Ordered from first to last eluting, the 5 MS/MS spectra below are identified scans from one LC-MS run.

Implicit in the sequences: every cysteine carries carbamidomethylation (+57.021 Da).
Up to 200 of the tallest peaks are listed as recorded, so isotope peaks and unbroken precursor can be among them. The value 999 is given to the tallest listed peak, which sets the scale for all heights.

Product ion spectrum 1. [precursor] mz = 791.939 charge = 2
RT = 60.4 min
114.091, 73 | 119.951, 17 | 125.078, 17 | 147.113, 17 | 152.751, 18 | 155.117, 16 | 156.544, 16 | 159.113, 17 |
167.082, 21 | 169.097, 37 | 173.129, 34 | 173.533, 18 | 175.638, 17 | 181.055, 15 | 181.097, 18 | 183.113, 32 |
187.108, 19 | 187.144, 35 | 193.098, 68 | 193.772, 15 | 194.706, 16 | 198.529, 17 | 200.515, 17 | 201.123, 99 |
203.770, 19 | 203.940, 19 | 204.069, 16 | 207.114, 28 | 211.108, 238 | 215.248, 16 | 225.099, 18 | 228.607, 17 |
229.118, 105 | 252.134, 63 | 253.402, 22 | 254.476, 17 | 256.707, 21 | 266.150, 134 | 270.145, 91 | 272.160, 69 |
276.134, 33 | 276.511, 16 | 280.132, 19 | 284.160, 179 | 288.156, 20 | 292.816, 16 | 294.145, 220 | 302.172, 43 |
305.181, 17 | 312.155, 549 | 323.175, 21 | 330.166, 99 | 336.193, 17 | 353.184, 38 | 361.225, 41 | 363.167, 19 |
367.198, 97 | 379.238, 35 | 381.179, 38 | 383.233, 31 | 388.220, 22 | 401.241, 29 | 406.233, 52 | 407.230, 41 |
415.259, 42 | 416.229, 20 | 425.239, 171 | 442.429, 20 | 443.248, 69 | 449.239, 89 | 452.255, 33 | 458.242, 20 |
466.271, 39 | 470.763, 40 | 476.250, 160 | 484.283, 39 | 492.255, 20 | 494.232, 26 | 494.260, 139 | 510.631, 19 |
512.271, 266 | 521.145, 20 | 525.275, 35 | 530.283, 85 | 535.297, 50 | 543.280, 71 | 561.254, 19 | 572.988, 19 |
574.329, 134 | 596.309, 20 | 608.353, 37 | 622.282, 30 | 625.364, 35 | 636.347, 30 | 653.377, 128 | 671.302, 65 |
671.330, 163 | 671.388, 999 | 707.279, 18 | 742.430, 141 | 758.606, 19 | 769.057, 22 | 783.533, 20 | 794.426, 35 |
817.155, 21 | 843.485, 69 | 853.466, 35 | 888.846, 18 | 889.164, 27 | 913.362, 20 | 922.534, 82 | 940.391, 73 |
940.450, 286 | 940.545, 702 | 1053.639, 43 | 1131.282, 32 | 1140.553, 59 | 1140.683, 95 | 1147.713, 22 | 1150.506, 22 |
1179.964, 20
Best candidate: [+42.0106]-VSTISLPTAPPATGTK
Confidence: 90%
Could also be: n/a
Bonds covered: 9 of 15
Source protein: Serine protease 1 (PRSS1, P07477)
Position in protein: 123-138
Ions assigned:
- a1, 114.091
- y1, 147.113
- a2, 201.123
- b2-H2O, 211.108
- b2, 229.118
- internal PTA-H2O, 252.134
- internal APP, 266.150
- internal PTA, 270.145
- y3-NH3, 288.156
- a3, 302.172
- y3, 305.181
- b3-H2O, 312.155
- b3, 330.166
- internal PTAP, 367.198
- y4-H2O, 388.220
- y4, 406.233
- a4, 415.259
- b4-H2O, 425.239
- b4, 443.248
- y10 2+, 470.763
- b5-H2O, 512.271
- b5, 530.283
- y6, 574.329
- b6-H2O, 625.364

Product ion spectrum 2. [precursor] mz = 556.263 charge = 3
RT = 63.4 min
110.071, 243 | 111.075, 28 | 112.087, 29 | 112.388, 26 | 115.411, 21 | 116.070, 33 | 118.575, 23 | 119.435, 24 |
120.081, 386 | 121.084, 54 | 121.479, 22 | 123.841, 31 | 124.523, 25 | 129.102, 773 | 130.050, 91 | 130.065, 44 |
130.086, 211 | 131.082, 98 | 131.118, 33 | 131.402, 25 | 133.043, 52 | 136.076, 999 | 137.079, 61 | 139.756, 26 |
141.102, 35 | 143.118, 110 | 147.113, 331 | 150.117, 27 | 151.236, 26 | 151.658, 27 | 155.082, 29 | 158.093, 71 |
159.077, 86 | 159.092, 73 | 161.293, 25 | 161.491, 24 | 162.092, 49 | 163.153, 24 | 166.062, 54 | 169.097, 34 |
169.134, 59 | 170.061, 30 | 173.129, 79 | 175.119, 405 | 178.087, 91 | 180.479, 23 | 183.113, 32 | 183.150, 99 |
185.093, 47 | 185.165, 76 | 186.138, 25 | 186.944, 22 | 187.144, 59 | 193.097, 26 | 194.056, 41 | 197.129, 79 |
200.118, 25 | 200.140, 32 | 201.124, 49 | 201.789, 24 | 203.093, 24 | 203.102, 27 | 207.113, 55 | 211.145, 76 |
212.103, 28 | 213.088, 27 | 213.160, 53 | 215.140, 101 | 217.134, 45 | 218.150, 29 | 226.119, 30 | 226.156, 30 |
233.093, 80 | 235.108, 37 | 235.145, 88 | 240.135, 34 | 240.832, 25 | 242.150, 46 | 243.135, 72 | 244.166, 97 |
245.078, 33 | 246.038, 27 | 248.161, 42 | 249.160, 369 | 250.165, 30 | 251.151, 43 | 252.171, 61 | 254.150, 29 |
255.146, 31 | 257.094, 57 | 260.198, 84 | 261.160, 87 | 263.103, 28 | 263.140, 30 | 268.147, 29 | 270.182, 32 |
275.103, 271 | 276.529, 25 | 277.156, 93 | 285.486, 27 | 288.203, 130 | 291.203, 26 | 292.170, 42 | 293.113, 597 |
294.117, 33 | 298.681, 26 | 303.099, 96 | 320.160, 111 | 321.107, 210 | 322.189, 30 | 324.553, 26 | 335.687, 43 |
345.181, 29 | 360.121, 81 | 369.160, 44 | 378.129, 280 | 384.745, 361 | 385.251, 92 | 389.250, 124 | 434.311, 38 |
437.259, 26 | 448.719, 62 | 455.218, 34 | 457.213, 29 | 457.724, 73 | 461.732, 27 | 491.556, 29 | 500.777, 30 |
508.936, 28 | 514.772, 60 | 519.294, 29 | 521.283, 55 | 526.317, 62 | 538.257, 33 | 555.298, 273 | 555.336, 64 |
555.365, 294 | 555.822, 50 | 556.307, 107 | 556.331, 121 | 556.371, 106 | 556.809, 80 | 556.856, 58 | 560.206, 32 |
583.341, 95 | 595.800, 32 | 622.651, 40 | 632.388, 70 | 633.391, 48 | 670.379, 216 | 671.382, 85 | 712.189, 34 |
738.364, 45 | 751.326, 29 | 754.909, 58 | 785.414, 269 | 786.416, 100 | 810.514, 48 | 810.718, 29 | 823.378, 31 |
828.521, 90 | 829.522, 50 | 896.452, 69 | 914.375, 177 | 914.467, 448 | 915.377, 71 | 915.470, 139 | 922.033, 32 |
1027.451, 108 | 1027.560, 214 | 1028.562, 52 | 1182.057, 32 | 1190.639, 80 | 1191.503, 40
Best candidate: [+42.0106]-DYGVYLEDSGHTLR
Confidence: 99%
Could also be: n/a
Bonds covered: 10 of 13
Source protein: Peroxiredoxin-4 (PRDX4, Q13162)
Position in protein: 187-200
Ions assigned:
- H immonium, 110.071
- H immonium isotope, 111.075
- R-NH3 immonium, 112.087
- a1, 130.050
- Y immonium, 136.076
- Y immonium isotope, 137.079
- y1-NH3, 158.093
- y1, 175.119
- y4-NH3 2+, 255.146
- y2, 288.203
- y5 2+, 292.170
- a2, 293.113
- a2 isotope, 294.117
- b2-H2O, 303.099
- internal YGV, 320.160
- b2, 321.107
- y6 2+, 335.687
- b3-H2O, 360.121
- b3, 378.129
- y3, 389.250
- y8-H2O 2+, 448.719
- y8 2+, 457.724
- y4, 526.317
- y5, 583.341
- y10 2+, 595.800

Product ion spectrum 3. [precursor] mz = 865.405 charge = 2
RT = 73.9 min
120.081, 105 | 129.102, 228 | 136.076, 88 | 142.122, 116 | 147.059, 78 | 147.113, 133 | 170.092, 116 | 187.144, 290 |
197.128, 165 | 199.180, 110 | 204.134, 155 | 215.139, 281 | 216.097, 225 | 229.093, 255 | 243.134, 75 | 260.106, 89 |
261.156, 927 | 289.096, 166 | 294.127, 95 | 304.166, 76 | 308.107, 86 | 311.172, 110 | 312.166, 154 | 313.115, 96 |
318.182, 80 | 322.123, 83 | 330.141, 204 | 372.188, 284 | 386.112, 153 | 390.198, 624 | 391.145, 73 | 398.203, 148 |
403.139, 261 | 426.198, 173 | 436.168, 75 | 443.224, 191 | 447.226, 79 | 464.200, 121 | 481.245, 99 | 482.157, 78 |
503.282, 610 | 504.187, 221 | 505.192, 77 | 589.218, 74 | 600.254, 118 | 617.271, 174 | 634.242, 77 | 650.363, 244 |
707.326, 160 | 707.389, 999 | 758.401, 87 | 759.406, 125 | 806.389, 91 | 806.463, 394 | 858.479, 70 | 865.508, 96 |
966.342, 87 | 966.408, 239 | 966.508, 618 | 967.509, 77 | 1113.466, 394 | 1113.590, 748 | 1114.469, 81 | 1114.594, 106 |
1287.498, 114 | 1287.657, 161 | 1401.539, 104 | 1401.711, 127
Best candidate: [+43.0058]-ITNNMFCVGFLEGGK
Confidence: 99%
Could also be: n/a
Bonds covered: 7 of 14
Source protein: Trypsin-2 (PRSS2, P07478)
Position in protein: 179-193
Ions assigned:
- F immonium, 120.081
- a1, 129.102
- y1, 147.113
- y2, 204.134
- y3, 261.156
- internal VGF, 304.166
- internal GFL, 318.182
- internal TNN, 330.141
- b3, 372.188
- y4, 390.198
- internal GFLE, 447.226
- y5, 503.282
- b5, 617.271

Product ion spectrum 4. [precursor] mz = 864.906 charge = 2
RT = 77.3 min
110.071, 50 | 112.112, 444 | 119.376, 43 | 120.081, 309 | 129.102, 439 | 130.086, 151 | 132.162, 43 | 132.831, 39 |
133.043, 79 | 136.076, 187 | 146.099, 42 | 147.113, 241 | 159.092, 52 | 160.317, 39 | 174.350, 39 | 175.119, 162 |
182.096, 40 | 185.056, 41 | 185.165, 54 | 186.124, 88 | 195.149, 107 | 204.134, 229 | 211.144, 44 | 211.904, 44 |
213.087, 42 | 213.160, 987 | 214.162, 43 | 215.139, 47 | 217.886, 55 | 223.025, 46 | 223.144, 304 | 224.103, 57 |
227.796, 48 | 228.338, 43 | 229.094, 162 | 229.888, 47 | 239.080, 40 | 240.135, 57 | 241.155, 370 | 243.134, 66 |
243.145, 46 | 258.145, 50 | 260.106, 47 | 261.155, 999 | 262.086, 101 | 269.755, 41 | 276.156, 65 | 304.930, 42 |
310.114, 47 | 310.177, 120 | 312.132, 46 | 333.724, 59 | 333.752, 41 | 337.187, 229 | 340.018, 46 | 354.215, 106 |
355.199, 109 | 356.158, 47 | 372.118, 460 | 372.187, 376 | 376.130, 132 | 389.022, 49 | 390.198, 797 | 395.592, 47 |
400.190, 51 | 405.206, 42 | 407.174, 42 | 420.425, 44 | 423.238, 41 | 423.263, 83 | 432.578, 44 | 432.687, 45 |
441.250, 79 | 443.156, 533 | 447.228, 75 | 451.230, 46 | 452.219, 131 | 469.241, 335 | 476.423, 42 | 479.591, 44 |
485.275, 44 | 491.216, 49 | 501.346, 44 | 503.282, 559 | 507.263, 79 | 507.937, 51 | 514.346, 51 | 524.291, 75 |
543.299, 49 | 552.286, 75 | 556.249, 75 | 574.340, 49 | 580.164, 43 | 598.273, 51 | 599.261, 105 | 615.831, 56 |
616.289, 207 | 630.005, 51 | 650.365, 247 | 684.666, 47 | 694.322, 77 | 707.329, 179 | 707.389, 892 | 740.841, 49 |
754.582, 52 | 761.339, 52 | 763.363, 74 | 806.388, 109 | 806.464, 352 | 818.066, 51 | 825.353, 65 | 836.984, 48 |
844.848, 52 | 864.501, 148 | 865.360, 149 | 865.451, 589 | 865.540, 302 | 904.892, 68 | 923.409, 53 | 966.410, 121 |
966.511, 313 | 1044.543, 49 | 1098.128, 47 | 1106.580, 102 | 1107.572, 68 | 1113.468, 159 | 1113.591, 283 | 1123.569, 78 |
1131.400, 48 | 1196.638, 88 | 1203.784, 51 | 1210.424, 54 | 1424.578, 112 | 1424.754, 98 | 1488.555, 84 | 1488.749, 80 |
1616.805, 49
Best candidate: [+42.0106]-ITNNMFCVGFLEGGK
Confidence: 90%
Could also be: n/a
Bonds covered: 5 of 14
Source protein: Trypsin-2 (PRSS2, P07478)
Position in protein: 179-193
Ions assigned:
- F immonium, 120.081
- y1-H2O, 129.102
- y1-NH3, 130.086
- C(cam) immonium, 133.043
- y1, 147.113
- y2-H2O, 186.124
- y2, 204.134
- y3-H2O, 243.145
- y3, 261.155
- y4-H2O, 372.187
- y4, 390.198
- internal FCV, 407.174
- y5-H2O, 485.275
- y5, 503.282

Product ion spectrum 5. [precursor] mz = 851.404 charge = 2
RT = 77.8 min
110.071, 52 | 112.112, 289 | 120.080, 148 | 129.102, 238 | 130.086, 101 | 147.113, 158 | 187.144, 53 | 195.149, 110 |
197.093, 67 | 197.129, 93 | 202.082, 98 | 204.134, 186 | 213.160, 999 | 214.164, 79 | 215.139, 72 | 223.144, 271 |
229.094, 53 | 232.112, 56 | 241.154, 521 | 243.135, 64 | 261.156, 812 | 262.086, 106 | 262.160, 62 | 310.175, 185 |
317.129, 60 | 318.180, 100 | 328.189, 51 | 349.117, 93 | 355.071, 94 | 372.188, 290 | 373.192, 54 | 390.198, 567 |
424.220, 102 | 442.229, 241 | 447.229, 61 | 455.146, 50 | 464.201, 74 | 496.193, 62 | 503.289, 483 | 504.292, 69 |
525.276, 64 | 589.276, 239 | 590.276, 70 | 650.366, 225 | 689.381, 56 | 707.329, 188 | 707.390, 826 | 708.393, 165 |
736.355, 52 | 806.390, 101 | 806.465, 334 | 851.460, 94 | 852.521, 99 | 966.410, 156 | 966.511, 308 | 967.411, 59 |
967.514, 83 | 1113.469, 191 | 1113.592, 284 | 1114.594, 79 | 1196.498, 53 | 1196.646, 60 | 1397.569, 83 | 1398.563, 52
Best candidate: [+42.0106]-ITSNMFCVGFLEGGK
Confidence: 90%
Could also be: n/a
Bonds covered: 4 of 14
Ions assigned:
- F immonium, 120.080
- y1-H2O, 129.102
- y1-NH3, 130.086
- y1, 147.113
- y2, 204.134
- y3, 261.156
- y3 isotope, 262.160
- internal CVG, 317.129
- internal GFL, 318.180
- y4-H2O, 372.188
- y4-H2O isotope, 373.192
- y4, 390.198

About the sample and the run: Species of origin: Homo sapiens. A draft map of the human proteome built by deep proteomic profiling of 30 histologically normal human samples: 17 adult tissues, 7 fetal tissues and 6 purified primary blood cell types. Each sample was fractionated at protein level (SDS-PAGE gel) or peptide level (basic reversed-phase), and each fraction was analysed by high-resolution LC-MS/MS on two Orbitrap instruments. Experimental condition: clinical group: histologically normal; time: adult; material: pancreas; extract: SDS-PAGE gel protein fractionation; method: gel fractionation, LTQ Orbitrap Elite; fraction: 19. Digestion of the proteins employed trypsin. Fragmented by HCD.